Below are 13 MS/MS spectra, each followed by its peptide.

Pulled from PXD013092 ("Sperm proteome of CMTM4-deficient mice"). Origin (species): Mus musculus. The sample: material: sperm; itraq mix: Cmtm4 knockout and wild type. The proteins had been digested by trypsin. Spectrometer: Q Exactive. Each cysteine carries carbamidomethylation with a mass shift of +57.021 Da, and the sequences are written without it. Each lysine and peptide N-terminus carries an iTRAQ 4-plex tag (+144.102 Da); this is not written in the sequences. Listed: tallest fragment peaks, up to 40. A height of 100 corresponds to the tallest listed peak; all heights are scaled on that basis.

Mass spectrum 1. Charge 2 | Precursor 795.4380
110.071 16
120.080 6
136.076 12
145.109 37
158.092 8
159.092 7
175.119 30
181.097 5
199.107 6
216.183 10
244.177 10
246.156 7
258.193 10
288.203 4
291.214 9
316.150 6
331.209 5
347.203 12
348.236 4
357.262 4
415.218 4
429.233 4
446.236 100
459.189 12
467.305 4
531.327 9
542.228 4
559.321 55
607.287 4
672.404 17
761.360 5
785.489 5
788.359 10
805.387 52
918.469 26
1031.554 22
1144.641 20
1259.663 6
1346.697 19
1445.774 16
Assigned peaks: 175.119 is y1 +R, 246.156 is y2 +A, 347.203 is y3 +T, 607.287 is y5 +ME, 805.387 is y7 +PT, 918.469 is y8 +I, 1031.554 is y9 +I, 1144.641 is y10 +L, 1259.663 is y11 +D, 1346.697 is y12 +S, 244.177 is b1 +V, 331.209 is b2 +S, 446.236 is b3 +D, 559.321 is b4 +L, 672.404 is b5 +I, 785.489 is b6 +I, 158.092 is y1-NH3, 788.359 is y7-NH3, 216.183 is a1, 531.327 is a4, 181.097 is int(PT-H2O), 199.107 is int(PT), 316.150 is int(SDL), 429.233 is int(SDLI), 459.189 is int(PTME), 145.109 is whole tag
Proposed peptide: VSDLIIPTMETAR - 99%
Residues the ladder does not order: P7-T8, M9-E10

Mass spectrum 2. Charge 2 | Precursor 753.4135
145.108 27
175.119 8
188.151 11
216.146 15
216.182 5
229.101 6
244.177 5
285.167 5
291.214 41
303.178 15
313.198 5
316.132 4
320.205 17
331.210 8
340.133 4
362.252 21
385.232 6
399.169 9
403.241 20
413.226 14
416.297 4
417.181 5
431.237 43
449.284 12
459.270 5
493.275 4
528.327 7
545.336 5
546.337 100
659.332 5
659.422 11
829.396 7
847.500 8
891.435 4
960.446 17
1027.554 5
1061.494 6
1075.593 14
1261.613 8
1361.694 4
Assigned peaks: 291.214 is y1 +K, 362.252 is y2 +A, 449.284 is y3 +S, 546.337 is y4 +P, 659.422 is y5 +L, 847.500 is y7 +ST, 1075.593 is y9 +PM, 216.146 is b1 +A, 303.178 is b2 +S, 431.237 is b3 +Q, 659.332 is b5 +PM, 528.327 is y4-H2O, 285.167 is b2-H2O, 413.226 is b3-H2O, 829.396 is b7-H2O, 188.151 is a1, 403.241 is a3, 229.101 is int(PM), 316.132 is int(PMS), 417.181 is int(PMST), 145.108 is whole tag
Proposed peptide: ASQPMSTLPSAK - 99%
Residues the ladder does not order: P4-M5, S6-T7

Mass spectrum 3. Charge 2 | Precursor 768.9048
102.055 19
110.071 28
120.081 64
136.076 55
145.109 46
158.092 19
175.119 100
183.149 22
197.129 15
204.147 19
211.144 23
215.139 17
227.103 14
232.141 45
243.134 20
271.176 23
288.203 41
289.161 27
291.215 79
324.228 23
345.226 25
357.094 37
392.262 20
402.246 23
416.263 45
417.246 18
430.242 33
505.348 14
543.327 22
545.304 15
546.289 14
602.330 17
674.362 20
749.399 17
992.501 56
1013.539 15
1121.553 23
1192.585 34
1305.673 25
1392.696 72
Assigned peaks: 175.119 is y1 +R, 288.203 is y2 +L, 417.246 is y3 +E, 546.289 is y4 +E, 992.501 is y8, 1121.553 is y9 +E, 1192.585 is y10 +A, 1305.673 is y11 +L, 232.141 is b1 +S, 345.226 is b2 +L, 416.263 is b3 +A, 545.304 is b4 +E, 602.330 is b5 +G, 749.399 is b6 +F, 158.092 is y1-NH3, 271.176 is y2-NH3, 204.147 is a1, 215.139 is int(LE-CO), 243.134 is int(LE), 102.055 is imm E, 120.081 is imm F, 145.109 is whole tag
Proposed peptide: SLAEGFLEEELR - 99%
Residues the ladder does not order: L7-E8

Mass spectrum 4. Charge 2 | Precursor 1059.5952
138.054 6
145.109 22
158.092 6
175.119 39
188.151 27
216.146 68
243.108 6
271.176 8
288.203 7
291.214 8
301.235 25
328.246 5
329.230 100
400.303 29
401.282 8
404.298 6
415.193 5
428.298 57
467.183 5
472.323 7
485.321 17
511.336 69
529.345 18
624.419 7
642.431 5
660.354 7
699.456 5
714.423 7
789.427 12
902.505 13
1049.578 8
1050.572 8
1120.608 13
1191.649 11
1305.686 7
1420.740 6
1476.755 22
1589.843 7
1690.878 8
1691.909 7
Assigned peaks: 175.119 is y1 +R, 288.203 is y2 +I, 401.282 is y3 +I, 472.323 is y4 +A, 714.423 is y6 +NQ, 902.505 is y8 +ST, 1049.578 is y9 +F, 1120.608 is y10 +A, 1191.649 is y11 +A, 1305.686 is y12 +N, 1476.755 is y14 +GN, 1589.843 is y15 +L, 1690.878 is y16 +T, 216.146 is b1 +A, 329.230 is b2 +L, 428.298 is b3 +V, 529.345 is b4 +T, 642.431 is b5 +L, 699.456 is b6 +G, 158.092 is y1-NH3, 271.176 is y2-NH3, 511.336 is b4-H2O, 624.419 is b5-H2O, 188.151 is a1, 301.235 is a2, 400.303 is a3, 243.108 is int(NQ), 415.193 is int(TNQA), 145.109 is whole tag, 1050.572 is y9 M+1
Proposed peptide: ALVTLGNNAAFSTNQAIIR - 99%
Residues the ladder does not order: S12-T13, N14-Q15

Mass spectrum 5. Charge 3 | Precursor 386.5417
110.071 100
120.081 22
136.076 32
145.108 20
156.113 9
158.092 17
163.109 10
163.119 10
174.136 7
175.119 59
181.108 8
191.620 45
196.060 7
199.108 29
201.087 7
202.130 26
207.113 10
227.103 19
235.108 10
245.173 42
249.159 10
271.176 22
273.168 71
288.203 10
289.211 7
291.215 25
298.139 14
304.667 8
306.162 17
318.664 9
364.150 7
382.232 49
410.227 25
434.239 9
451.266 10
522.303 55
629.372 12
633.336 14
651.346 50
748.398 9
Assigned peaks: 175.119 is y1 +R, 288.203 is y2 +L, 451.266 is y3 +Y, 522.303 is y4 +A, 651.346 is y5 +E, 748.398 is y6 +P, 202.130 is b1 +G, 273.168 is b2 +A, 410.227 is b3 +H, 318.664 is b5++ +PE, 158.092 is y1-NH3, 271.176 is y2-NH3, 434.239 is y3-NH3, 633.336 is y5-H2O, 174.136 is a1, 245.173 is a2, 382.232 is a3, 199.108 is int(PE-CO), 201.087 is int(EA), 207.113 is int(AY-CO), 227.103 is int(PE), 235.108 is int(AY), 298.139 is int(PEA), 364.150 is int(EAY), 110.071 is imm H, 136.076 is imm Y, 145.108 is whole tag
Proposed peptide: GAHPEAYLR - 90%
Residues the ladder does not order: none

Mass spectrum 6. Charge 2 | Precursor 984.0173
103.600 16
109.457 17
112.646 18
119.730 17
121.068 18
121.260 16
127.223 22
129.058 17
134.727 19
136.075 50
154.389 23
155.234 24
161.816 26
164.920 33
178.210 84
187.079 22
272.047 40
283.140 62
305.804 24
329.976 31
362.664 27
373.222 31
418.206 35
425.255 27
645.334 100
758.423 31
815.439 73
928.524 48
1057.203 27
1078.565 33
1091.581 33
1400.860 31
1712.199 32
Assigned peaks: 373.222 is b2 +LD, 645.334 is b5 +SGQ, 758.423 is b6 +L, 815.439 is b7 +G, 928.524 is b8 +L, 1091.581 is b9 +Y, 283.140 is int(PAN), 136.075 is imm Y
Proposed peptide: LDSGQLGLYPANYVEAI - 90%
Residues the ladder does not order: L1-D2, S3-Q5, P10-I17

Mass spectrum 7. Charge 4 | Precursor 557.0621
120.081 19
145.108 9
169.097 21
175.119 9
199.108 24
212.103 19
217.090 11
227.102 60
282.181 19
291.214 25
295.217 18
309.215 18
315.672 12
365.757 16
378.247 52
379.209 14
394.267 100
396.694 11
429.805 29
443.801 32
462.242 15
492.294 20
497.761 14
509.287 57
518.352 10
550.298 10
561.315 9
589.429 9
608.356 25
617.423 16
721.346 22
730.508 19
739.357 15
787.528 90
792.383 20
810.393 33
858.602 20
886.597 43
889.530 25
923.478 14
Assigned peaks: 291.214 is y1 +K, 378.247 is y2 +S, 509.287 is y3 +M, 608.356 is y4 +V, 889.530 is y7 +PAL, 379.209 is b2 +YA, 492.294 is b3 +I, 739.357 is b5 +CS, 810.393 is b6 +A, 923.478 is b7 +L, 721.346 is b5-H2O, 792.383 is b6-H2O, 282.181 is int(ALP), 145.108 is whole tag
Proposed peptide: YAICSALAASALPALVMSK - 99%
Residues the ladder does not order: Y1-A2, C4-S5, A8-L12, P13-L15

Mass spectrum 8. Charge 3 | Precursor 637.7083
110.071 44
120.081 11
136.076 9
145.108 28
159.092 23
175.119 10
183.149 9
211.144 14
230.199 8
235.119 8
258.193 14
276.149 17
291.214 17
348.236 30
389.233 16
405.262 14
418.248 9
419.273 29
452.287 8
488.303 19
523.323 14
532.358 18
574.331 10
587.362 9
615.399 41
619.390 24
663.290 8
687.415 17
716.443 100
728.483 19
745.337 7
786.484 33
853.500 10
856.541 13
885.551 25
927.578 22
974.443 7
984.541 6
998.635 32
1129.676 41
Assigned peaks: 291.214 is y1 +K, 348.236 is y2 +G, 419.273 is y3 +A, 532.358 is y4 +L, 619.390 is y5 +S, 716.443 is y6 +P, 853.500 is y7 +H, 984.541 is y8 +M, 258.193 is b1 +L, 405.262 is b2 +F, 615.399 is b4 +PL, 728.483 is b5 +I, 856.541 is b6 +Q, 927.578 is b7 +A, 418.248 is y7-H2O++, 230.199 is a1, 183.149 is int(PL-CO), 211.144 is int(PL), 235.119 is int(HP), 452.287 is int(PLIQ), 523.323 is int(PLIQA), 110.071 is imm H, 120.081 is imm F, 145.108 is whole tag
Proposed peptide: LFPLIQAMHPSLAGK - 99%
Residues the ladder does not order: P3-L4

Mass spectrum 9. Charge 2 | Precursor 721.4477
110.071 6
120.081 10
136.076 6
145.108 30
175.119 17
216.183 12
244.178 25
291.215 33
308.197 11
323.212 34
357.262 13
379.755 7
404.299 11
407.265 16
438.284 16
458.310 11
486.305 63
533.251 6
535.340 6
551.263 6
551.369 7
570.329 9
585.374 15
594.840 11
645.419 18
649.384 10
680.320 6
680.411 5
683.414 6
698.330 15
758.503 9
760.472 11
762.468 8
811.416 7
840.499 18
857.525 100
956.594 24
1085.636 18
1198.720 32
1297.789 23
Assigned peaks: 175.119 is y1 +R, 760.472 is y6, 857.525 is y7 +P, 956.594 is y8 +V, 1085.636 is y9 +E, 1198.720 is y10 +L, 244.178 is b1 +V, 357.262 is b2 +L, 486.305 is b3 +E, 585.374 is b4 +V, 840.499 is y7-NH3, 216.183 is a1, 458.310 is a3, 308.197 is int(PPI), 407.265 is int(VPPI), 570.329 is int(PPIVY), 683.414 is int(PPIVYL), 136.076 is imm Y, 145.108 is whole tag
Proposed peptide: VLEVPPIVYLR - 99%
Residues the ladder does not order: P6-L10

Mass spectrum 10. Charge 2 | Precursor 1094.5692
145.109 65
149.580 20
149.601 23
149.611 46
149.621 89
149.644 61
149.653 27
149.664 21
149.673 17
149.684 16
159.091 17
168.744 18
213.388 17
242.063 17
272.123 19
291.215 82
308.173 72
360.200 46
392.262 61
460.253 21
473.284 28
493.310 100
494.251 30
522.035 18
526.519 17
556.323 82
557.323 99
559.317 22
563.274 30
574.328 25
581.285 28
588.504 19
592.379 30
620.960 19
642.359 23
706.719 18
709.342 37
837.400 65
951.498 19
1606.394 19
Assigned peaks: 291.215 is y1 +K, 392.262 is y2 +T, 493.310 is y3 +T, 592.379 is y4 +V, 308.173 is b1 +Y, 494.251 is b2 +W, 581.285 is b3 +S, 709.342 is b4 +Q, 837.400 is b5 +Q, 563.274 is b3-H2O, 159.091 is imm W, 145.109 is whole tag
Proposed peptide: YWSQQIEESTTVVTTK - 99%
Residues the ladder does not order: I6-V12

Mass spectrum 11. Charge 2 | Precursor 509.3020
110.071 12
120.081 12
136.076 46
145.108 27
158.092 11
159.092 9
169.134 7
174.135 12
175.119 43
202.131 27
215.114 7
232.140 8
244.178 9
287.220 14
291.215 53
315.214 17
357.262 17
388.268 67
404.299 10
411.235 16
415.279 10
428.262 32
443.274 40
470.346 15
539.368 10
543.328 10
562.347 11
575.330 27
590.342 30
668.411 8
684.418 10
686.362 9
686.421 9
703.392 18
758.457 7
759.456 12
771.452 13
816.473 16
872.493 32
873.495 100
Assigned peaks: 175.119 is y1 +R, 232.140 is y2 +G, 575.330 is y5 +VLM, 703.392 is y6 +Q, 816.473 is y7 +L, 202.131 is b1 +G, 315.214 is b2 +L, 443.274 is b3 +Q, 158.092 is y1-NH3, 215.114 is y2-NH3, 686.362 is y6-NH3, 174.135 is a1, 287.220 is a2, 415.279 is a3, 145.108 is whole tag
Proposed peptide: GLQVLMGR - 98%
Residues the ladder does not order: V4-M6

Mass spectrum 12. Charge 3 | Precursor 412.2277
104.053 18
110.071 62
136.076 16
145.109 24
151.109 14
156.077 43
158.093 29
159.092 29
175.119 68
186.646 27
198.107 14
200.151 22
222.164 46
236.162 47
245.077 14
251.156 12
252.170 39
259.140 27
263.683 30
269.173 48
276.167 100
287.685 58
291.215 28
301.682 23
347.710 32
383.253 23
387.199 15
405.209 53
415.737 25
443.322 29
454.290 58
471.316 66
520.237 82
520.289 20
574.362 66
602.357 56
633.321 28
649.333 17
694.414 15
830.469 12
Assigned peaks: 175.119 is y1 +R, 276.167 is y2 +T, 405.209 is y3 +E, 520.237 is y4 +D, 633.321 is y5 +I, 151.109 is b1++ +R, 471.316 is b3 +VA, 236.162 is b3++, 602.357 is b4 +M, 301.682 is b4++, 830.469 is b6 +ID, 415.737 is b6++, 158.093 is y1-NH3, 259.140 is y2-NH3, 387.199 is y3-H2O, 383.253 is b2-NH3, 454.290 is b3-NH3, 443.322 is a3, 574.362 is a4, 245.077 is int(DE), 104.053 is imm M, 145.109 is whole tag
Proposed peptide: RVAMIDETR - 99%
Residues the ladder does not order: V2-A3

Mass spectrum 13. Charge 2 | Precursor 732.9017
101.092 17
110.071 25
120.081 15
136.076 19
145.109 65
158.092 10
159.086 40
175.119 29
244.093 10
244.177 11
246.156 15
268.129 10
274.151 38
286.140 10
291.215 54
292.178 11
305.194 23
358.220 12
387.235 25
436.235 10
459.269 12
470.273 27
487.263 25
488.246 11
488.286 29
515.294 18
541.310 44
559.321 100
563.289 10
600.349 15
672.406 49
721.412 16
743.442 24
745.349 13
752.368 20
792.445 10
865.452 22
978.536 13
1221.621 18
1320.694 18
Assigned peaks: 175.119 is y1 +R, 752.368 is y7, 865.452 is y8 +I, 978.536 is y9 +L, 1221.621 is y11 +NE, 244.177 is b1 +V, 358.220 is b2 +N, 487.263 is b3 +E, 600.349 is b4 +L, 158.092 is y1-NH3, 459.269 is a3, 136.076 is imm Y, 145.109 is whole tag
Proposed peptide: VNELIATGQYGR - 99%
Residues the ladder does not order: A6-G11